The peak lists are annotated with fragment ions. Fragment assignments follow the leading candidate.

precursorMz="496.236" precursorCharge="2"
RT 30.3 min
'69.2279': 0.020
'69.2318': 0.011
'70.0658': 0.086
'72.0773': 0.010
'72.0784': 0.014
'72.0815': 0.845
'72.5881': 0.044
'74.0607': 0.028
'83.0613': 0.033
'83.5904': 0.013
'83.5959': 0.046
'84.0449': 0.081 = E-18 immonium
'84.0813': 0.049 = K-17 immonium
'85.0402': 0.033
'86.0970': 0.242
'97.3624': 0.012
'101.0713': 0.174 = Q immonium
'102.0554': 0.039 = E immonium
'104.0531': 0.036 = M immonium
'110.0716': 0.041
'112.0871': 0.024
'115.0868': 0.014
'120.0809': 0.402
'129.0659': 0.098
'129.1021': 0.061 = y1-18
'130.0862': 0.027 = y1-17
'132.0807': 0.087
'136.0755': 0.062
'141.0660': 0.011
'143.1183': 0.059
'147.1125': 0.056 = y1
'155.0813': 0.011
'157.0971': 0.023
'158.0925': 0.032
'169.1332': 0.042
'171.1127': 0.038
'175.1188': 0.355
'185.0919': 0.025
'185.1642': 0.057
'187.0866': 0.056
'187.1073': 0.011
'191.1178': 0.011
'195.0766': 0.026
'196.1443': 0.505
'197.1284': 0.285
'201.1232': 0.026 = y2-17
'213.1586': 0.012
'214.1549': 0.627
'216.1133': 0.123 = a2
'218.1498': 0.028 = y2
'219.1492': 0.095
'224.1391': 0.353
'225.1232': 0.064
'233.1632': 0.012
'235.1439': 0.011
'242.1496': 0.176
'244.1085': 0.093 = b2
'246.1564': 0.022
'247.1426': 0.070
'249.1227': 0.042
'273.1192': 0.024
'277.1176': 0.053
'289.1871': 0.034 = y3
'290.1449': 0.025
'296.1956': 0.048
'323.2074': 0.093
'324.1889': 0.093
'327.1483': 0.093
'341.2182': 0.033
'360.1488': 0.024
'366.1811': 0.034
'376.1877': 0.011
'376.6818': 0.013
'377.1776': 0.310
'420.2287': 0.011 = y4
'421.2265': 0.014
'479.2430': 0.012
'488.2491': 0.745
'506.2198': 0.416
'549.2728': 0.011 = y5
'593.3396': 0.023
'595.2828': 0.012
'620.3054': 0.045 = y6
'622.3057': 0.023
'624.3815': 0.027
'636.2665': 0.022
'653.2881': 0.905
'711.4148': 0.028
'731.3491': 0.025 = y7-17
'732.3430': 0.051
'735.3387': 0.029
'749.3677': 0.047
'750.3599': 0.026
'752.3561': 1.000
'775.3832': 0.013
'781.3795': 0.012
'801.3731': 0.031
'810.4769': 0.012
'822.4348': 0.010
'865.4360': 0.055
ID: GWQAEMAAK
Confidence: good
Alternative assignments: -
Modified residues: none; Matched intensity: 9%; Bonds covered: 7 of 8; Protein match: GCN5-related N-acetyltransferase (Pden_2180, A1B428); Position in protein: 89-97; Order not fixed by the main ion series: G1-W2

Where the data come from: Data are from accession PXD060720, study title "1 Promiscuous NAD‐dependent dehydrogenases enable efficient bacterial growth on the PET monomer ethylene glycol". Organism of origin: Paracoccus denitrificans SD1. Sample conditions: material: cells. The proteins were cleaved with trypsin. Instrument: Orbitrap Exploris 480 (fragmentation by HCD).